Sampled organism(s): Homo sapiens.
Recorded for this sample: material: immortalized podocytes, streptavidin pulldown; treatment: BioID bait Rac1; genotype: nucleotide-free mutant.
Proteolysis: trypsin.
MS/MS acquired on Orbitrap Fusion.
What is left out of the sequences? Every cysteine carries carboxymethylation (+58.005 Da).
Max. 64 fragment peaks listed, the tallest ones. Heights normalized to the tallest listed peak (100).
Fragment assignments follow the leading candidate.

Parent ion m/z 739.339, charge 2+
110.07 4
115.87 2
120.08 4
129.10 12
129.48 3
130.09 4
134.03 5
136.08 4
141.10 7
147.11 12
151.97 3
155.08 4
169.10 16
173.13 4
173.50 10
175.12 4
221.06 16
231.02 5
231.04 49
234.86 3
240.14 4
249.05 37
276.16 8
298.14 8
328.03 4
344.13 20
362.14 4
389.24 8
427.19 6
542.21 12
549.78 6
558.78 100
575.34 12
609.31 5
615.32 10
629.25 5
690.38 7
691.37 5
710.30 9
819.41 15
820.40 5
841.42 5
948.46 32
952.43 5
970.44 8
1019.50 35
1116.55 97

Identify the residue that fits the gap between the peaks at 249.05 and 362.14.
The step is 113.09; leucine or isoleucine (L/I) has residue mass 113.08 and matches it.

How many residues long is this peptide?
Residues: 13.

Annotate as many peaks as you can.
147.11 y1 +K | 276.16 y2 +E | 389.24 y3 +L | 575.34 y5 +SV | 690.38 y6 +D | 819.41 y7 +E | 948.46 y8 +E | 1019.50 y9 +A | 1116.55 y10 +P | 558.78 y10++ | 615.32 y11++ +L | 249.05 b2 +CS | 362.14 b3 +L | 129.10 y1-H2O | 130.09 y1-NH3 | 549.78 y10-H2O++ | 231.04 b2-H2O | 344.13 b3-H2O | 134.03 a1 | 221.06 a2 | 141.10 PA-CO internal | 169.10 PA internal | 298.14 PAE internal | 427.19 PAEE internal | 542.21 PAEED internal | 629.25 PAEEDS internal

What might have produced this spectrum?
CSLPAEEDSVLEK
Posterior probability: 99%
Other contenders: none close

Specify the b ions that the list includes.
b2 and b3.

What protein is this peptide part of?
Microtubule-associated protein 4 (MAP4, P27816), residues 635 to 647.

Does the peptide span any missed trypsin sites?
None were missed.

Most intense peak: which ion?
m/z: 558.78 | Ion: y10++ | Description: the last 10 residues (PAEEDSVLEK), charge 2+